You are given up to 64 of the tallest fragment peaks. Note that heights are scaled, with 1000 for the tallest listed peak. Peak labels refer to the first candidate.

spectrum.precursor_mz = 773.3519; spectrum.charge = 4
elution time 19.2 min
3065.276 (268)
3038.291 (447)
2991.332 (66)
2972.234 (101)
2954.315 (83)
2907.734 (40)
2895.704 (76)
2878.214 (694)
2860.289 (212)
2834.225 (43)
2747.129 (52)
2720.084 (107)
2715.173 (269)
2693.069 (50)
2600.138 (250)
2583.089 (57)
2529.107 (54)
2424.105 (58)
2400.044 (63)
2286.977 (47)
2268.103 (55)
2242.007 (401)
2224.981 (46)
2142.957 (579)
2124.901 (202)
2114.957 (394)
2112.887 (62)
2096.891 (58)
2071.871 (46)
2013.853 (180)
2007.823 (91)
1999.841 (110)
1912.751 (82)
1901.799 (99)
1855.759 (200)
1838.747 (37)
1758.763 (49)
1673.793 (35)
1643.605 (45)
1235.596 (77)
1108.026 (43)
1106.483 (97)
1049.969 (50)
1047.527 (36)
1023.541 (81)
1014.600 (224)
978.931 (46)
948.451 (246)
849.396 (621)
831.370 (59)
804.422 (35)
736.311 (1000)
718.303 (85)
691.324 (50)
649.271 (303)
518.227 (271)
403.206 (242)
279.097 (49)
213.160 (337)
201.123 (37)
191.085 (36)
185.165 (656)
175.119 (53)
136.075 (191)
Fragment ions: 136.075 is immonium Y, 175.119 is y1, 185.165 is a2, 201.123 is internal-LS, 213.160 is b2, 279.097 is internal-YD, 403.206 is y3, 518.227 is y4, 649.271 is y5, 691.324 is b6, 718.303 is y6-H2O, 736.311 is y6, 804.422 is b7, 831.370 is y7-H2O, 849.396 is y7, 948.451 is y8, 978.931 is b17 2+, 1047.527 is y9, 1235.596 is y11, 1838.747 is b16-NH3, 1855.759 is b16, 2071.871 is y18, 2124.901 is b19-H2O, 2142.957 is b19, 2224.981 is b20-NH3, 2242.007 is b20, 2286.977 is y20, 2400.044 is y21, 2424.105 is b22-H2O, 2529.107 is y22, 2583.089 is y23-NH3, 2600.138 is y23, 2715.173 is y24, 2878.214 is y25, 2991.332 is y26
Candidate sequences:
- VLYDAELSQMQTHVSDTSVVLSMDNNR with a calcium ion in place of two protons (+37.947 Da) (unlocalised) (0.90)
Observed mass: 3089.378 Da

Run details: Digestion: trypsin. The peptides were measured on Q Exactive.